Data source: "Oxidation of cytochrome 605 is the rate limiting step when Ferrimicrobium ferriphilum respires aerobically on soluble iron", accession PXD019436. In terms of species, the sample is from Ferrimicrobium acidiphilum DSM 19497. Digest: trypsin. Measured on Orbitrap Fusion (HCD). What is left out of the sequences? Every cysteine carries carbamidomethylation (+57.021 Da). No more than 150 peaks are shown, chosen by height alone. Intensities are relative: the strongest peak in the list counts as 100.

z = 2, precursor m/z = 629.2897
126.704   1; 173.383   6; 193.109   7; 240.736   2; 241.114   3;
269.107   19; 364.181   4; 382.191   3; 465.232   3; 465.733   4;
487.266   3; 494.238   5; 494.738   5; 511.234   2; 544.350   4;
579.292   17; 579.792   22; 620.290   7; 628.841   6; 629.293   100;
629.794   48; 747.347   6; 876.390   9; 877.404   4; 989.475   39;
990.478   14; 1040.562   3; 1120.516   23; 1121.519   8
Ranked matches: {"HMLEMEASGPR": "high, 99%"}
Formula: C51H84N16O17S2 | Theoretical neutral mass: 1256.5642 Da | Cleavages seen: 5 of 10 | Measured neutral mass: 1256.565 Da
Peak assignments: y5 487.27 | y7 747.35 | y8 876.39 | y9 989.48 | y10 1120.52 | b2 269.11 | b3 382.19 | b4 511.23 | b3-H2O 364.18 | a2 241.11 | precursor-H2O(2+) 620.29 | precursor(2+) 629.29 | precursor(2+) iso1 629.79 | y9 iso1 990.48 | y10 iso1 1121.52